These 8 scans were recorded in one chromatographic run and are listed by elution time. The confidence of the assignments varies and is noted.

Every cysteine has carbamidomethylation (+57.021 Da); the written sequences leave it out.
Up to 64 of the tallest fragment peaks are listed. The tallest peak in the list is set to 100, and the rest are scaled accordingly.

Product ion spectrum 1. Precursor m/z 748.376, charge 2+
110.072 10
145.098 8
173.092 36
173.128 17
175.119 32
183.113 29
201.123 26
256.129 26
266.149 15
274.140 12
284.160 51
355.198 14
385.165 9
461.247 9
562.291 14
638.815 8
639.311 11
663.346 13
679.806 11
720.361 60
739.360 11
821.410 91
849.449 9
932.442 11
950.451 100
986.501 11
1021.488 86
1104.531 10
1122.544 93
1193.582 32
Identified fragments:
- y1 +R, 175.119
- y4 +ANT, 461.247
- y5 +T, 562.291
- y6 +T, 663.346
- y7 +G, 720.361
- y8 +T, 821.410
- y9 +E, 950.451
- y10 +A, 1021.488
- y11 +T, 1122.544
- y12 +A, 1193.582
- b2 +VT, 201.123
- y9-H2O, 932.442
- y11-H2O, 1104.531
- y13-H2O²⁺, 638.815
- y13-NH3²⁺, 639.311
- b2-H2O, 183.113
- b3-H2O, 284.160
- b4-H2O, 355.198
- a2, 173.128
- precursor-NH3²⁺, 739.360
- int(TA-CO), 145.098
- int(TA), 173.092
- int(TTA-H2O), 256.129
- int(TTA), 274.140
Interpretation: VTTATAETGTTANTR at M+1
Assignment confidence: very strong
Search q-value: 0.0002
Protein: Conserved hypothetical membrane protein (FRAAL4308, Q0RHS3)
Species: Frankia alni

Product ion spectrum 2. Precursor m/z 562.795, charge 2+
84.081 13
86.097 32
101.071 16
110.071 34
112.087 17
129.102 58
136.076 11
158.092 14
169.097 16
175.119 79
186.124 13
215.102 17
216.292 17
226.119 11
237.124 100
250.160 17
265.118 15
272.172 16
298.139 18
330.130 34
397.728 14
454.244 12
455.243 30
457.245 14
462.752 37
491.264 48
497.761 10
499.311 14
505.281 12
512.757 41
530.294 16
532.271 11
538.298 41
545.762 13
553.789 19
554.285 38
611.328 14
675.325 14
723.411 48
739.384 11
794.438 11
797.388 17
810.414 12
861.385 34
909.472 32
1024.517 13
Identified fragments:
- y1 +R, 175.119
- y4 +YVT, 538.298
- y6 +GK, 723.411
- y7²⁺ +A, 397.728
- y8 +D, 909.472
- y8²⁺, 455.243
- y9²⁺ +D, 512.757
- b2 +VD, 215.102
- b3 +D, 330.130
- y1-NH3, 158.092
- imm K-NH3, 84.081
- imm R-NH3, 112.087
- imm Y, 136.076
Interpretation: VDDAGKYVTR at M+1
Assignment confidence: very strong
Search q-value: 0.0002
Protein: Adenylate cyclase (FRAAL0057, Q0RUJ9)
Species: Frankia alni

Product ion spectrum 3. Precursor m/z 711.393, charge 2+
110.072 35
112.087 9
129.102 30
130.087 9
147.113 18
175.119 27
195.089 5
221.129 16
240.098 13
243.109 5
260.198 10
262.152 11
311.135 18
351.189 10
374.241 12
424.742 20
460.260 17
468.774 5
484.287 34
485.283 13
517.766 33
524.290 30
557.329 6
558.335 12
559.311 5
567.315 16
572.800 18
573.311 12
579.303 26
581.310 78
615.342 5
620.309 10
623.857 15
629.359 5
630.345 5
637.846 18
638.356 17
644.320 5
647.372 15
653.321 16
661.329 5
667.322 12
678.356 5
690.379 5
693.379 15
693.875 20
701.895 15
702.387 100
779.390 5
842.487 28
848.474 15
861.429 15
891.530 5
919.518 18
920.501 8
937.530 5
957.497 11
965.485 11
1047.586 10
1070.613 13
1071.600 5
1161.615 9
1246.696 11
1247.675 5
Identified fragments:
- y1 +R, 175.119
- y8, 842.487
- y9 +D, 957.497
- y10 +I, 1070.613
- b2 +HG, 195.089
- b3 +R, 351.189
- b5 +ID, 579.303
- precursor-H2O²⁺, 701.895
- precursor-NH3²⁺, 702.387
- int(NAG), 243.109
- int(RIDV), 484.287
- imm H, 110.072
- imm R-NH3, 112.087
Interpretation: HGRIDVLVNNAGR at M+1
Assignment confidence: moderate

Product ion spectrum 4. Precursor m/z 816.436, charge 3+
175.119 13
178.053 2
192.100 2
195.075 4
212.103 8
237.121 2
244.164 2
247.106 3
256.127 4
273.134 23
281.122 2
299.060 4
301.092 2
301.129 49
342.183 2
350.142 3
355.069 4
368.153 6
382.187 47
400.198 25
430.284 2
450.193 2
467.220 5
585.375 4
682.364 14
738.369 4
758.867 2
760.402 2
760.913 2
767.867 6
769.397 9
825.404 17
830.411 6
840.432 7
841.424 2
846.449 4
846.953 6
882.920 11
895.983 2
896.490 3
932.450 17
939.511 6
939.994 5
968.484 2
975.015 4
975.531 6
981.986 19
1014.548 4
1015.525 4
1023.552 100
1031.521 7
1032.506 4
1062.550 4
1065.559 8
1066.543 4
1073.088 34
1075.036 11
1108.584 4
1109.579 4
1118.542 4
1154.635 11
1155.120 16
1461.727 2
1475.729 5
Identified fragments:
- y1 +R, 175.119
- y5, 585.375
- y10, 1108.584
- y14²⁺, 760.402
- y16²⁺ +TA, 846.449
- y17²⁺ +V, 895.983
- y18²⁺ +S, 939.511
- y19²⁺ +A, 975.015
- y20²⁺ +P, 1023.552
- y21²⁺ +V, 1073.088
- y22²⁺ +Y, 1154.635
- b2 +HY, 301.129
- b3 +V, 400.198
- y20-H2O²⁺, 1014.548
- b3-H2O, 382.187
- a2, 273.134
- int(PAS), 256.127
- y16²⁺ iso1, 846.953
- y17²⁺ iso1, 896.490
- y10 iso1, 1109.579
Interpretation: HYVPASVTAPSARPAPEELPSIR at M+2
Assignment confidence: very strong
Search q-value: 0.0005
Protein: ABC transporter (FRAAL4153, Q0RI76)
Species: Frankia alni

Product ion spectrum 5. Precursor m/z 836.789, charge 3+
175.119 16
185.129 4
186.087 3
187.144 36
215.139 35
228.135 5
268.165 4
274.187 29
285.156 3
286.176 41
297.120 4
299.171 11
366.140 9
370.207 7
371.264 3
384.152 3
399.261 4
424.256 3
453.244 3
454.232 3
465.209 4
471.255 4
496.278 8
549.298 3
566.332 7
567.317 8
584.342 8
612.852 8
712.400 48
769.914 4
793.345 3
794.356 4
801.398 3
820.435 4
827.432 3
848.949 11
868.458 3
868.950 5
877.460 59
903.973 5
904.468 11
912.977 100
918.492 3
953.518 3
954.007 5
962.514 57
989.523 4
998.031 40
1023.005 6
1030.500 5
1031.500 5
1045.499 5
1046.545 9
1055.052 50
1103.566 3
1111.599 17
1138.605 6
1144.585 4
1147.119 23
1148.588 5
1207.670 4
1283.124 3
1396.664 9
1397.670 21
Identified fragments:
- y1 +R, 175.119
- y11²⁺, 612.852
- y13²⁺ +AQ, 712.400
- y14²⁺ +D, 769.914
- y15²⁺ +T, 820.435
- y16²⁺ +G, 848.949
- y17²⁺ +G, 877.460
- y18²⁺ +A, 912.977
- y19²⁺ +V, 962.514
- y20²⁺ +A, 998.031
- y21²⁺ +N, 1055.052
- y22²⁺ +L, 1111.599
- y23²⁺ +A, 1147.119
- b2 +TL, 215.139
- b3 +A, 286.176
- b4 +L, 399.261
- b6 +NA, 584.342
- y11-NH3, 1207.670
- y17-H2O²⁺, 868.458
- y17-NH3²⁺, 868.950
- y18-H2O²⁺, 903.973
- y18-NH3²⁺, 904.468
- y19-NH3²⁺, 954.007
- y20-NH3²⁺, 989.523
- y21-NH3²⁺, 1046.545
- y23-NH3²⁺, 1138.605
- b3-H2O, 268.165
- b5-NH3, 496.278
- b6-H2O, 566.332
- b6-NH3, 567.317
- a2, 187.144
- a4, 371.264
- int(LA), 185.129
- int(NA), 186.087
- int(LN), 228.135
- int(NAV), 285.156
- int(ALN), 299.171
- int(ALNA), 370.207
Interpretation: TLALNAVAGGTDAQPVHGVVFTGRR at M+1
Assignment confidence: very strong
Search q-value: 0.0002
Protein: UTP--glucose-1-phosphate uridylyltransferase (galU, Q0RC10)
Species: Frankia alni

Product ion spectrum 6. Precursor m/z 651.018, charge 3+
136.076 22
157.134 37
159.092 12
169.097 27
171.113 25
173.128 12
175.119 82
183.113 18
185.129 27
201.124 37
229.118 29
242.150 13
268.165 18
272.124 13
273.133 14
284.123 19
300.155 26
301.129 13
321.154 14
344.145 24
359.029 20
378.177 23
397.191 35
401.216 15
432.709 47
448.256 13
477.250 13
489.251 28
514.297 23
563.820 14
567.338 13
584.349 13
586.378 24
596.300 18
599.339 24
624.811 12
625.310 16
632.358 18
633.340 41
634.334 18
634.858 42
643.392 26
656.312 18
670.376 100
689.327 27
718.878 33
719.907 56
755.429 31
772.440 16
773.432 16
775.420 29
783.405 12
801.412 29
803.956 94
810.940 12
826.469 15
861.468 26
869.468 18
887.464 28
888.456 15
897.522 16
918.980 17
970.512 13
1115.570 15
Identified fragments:
- y1 +R, 175.119
- y5, 586.378
- y11²⁺, 563.820
- y12²⁺ +A, 599.339
- y13²⁺ +A, 634.858
- y14²⁺ +A, 670.376
- y15²⁺ +V, 719.907
- y16²⁺ +A, 755.429
- y17²⁺ +P, 803.956
- y18²⁺ +D, 861.468
- y19²⁺ +D, 918.980
- b2 +LD, 229.118
- b3 +D, 344.145
- a2, 201.124
- int(AVA), 242.150
- int(PAV), 268.165
- int(DPA), 284.123
Interpretation: LDDPAVAAAVAASPDAALRR at M+1
Assignment confidence: very strong
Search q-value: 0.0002
Protein: ATP/GTP binding protein (FRAAL1710, Q0RQ14)
Species: Frankia alni

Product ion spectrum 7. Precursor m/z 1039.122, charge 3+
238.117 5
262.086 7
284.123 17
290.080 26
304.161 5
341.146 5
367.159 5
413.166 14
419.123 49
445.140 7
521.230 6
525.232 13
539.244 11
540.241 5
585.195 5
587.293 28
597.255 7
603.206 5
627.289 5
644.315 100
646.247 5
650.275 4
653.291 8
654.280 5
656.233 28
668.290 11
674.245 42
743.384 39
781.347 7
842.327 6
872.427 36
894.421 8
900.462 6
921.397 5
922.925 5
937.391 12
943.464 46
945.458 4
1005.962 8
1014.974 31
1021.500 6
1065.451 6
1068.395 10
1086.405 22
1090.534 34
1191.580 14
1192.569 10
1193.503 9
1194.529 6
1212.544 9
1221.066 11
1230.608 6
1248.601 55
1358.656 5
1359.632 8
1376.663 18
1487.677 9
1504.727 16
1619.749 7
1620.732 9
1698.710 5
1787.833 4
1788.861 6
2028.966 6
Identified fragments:
- y2 +ER, 304.161
- y4 +PW, 587.293
- y5 +G, 644.315
- y6 +V, 743.384
- y7 +E, 872.427
- y8 +A, 943.464
- y9 +F, 1090.534
- y10 +T, 1191.580
- y11 +G, 1248.601
- y12 +Q, 1376.663
- y13 +Q, 1504.727
- y14 +D, 1619.749
- y16 +PA, 1787.833
- y16²⁺, 894.421
- y17²⁺ +G, 922.925
- y19²⁺ +PS, 1014.974
- b2 +CE, 290.080
- b3 +E, 419.123
- b5 +PS, 603.206
- b6 +A, 674.245
- b8 +PA, 842.327
- b10 +DE, 1086.405
- y5-NH3, 627.289
- y12-H2O, 1358.656
- y12-NH3, 1359.632
- y19-H2O²⁺, 1005.962
- y23-NH3²⁺, 1212.544
- b5-H2O, 585.195
- b6-H2O, 656.233
- b10-H2O, 1068.395
- a2, 262.086
- a6, 646.247
- int(PAD), 284.123
- int(GPAD), 341.146
- int(PADE), 413.166
- int(PSGPAD), 525.232
- int(PSAPAD), 539.244
- int(PADQQ), 540.241
- int(PADEPS), 597.255
Interpretation: CEEPSAPADEPSGPADQQGTFAEVGPWER at M+1
Assignment confidence: very strong
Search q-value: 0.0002
Protein: Methyltransferase (FRAAL5015, Q0RFT6)
Species: Frankia alni

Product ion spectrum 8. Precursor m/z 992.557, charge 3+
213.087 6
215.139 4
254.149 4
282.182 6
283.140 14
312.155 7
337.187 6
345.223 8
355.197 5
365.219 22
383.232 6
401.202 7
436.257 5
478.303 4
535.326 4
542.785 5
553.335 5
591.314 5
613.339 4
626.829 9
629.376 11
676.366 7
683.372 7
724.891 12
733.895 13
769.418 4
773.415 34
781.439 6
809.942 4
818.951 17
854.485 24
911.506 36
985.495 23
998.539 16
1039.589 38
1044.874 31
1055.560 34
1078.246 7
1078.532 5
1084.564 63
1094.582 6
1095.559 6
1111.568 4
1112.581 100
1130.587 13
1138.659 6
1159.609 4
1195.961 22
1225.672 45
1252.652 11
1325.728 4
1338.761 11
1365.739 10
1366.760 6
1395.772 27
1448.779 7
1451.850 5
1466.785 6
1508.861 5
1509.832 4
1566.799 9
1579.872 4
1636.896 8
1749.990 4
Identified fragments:
- y3 +GLR, 345.223
- y7, 629.376
- y9 +PQ, 854.485
- y10 +G, 911.506
- y11 +S, 998.539
- y12 +G, 1055.560
- y13 +G, 1112.581
- y14 +L, 1225.672
- y14²⁺, 613.339
- y15 +I, 1338.761
- y16 +G, 1395.772
- y17 +I, 1508.861
- b7, 773.415
- b9 +PD, 985.495
- b10 +V, 1084.564
- b10²⁺, 542.785
- b11²⁺ +P, 591.314
- b12 +A, 1252.652
- b12²⁺, 626.829
- b13 +L, 1365.739
- b13²⁺, 683.372
- b14 +T, 1466.785
- b14²⁺, 733.895
- b15 +I, 1579.872
- b16 +G, 1636.896
- b16²⁺, 818.951
- b17 +I, 1749.990
- y13-H2O, 1094.582
- y13-NH3, 1095.559
- b14-H2O, 1448.779
- b14-H2O²⁺, 724.891
- b15-H2O²⁺, 781.439
- b16-H2O²⁺, 809.942
- int(PD), 213.087
- int(LT), 215.139
- int(PAL), 282.182
- int(GPQ), 283.140
- int(PDV), 312.155
- int(PALT), 383.232
- int(PALTIG), 553.335
Interpretation: TSTDRVLPDVPALTIGILGGSGPQGGGLGLR at M+1
Assignment confidence: very strong
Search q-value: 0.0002
Protein: Oxidoreductase (FRAAL5173, Q0RFD3)
Species: Frankia alni

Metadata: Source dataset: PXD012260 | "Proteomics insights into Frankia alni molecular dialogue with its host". Sampled organism(s): Frankia alni ACN14a. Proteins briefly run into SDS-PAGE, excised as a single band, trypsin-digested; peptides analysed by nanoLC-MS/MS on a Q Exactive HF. Sample conditions: strain: ACN14a. Peptides were generated by digestion with trypsin.